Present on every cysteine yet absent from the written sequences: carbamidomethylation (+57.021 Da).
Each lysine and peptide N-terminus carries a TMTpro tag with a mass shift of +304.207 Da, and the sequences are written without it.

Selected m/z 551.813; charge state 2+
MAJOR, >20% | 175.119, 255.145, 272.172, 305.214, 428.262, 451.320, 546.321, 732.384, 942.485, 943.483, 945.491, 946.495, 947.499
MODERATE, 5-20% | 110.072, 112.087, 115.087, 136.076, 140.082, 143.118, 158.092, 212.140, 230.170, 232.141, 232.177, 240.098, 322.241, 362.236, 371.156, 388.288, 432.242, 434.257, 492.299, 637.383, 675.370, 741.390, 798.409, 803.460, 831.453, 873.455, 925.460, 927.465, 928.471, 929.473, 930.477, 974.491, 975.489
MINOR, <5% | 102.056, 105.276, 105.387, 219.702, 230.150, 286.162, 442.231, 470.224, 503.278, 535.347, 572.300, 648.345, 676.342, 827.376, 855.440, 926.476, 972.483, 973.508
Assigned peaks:
  175.119 y1 +R
  272.172 y2 +P
  428.262 y4 +GV
  741.390 y7 +PSE
  362.236 b1 +G
  546.321 b3 +PS
  732.384 b5 +EG
  831.453 b6 +V
  158.092 y1-NH3
  255.145 y2-NH3
  803.460 a6
  371.156 internal PSEG
  470.224 internal PSEGV
  102.056 imm(E)
  112.087 imm(R-NH3)
  305.214 intact tag
Best match: GPSEGVPR
Estimated confidence: 99%
Lower-ranked matches: -
Mods: only the fixed ones
Chemical formula: C41[13C]7H80N12[15N]2O15
Theoretical neutral mass: 1101.6103 Da
Share of listed intensity explained: 33%
Cleavages seen: 6 of 7
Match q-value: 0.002
Measured neutral mass: 1101.611 Da
Residues the ladder does not order: P2-S3

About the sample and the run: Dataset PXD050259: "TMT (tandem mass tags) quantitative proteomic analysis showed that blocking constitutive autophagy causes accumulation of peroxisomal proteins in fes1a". In terms of species, the sample is from Arabidopsis thaliana. The sample: material: seedlings; medium: MS solid medium. Protein cleavage by trypsin. Tandem mass spectra were obtained on Q Exactive HF by means of HCD fragmentation.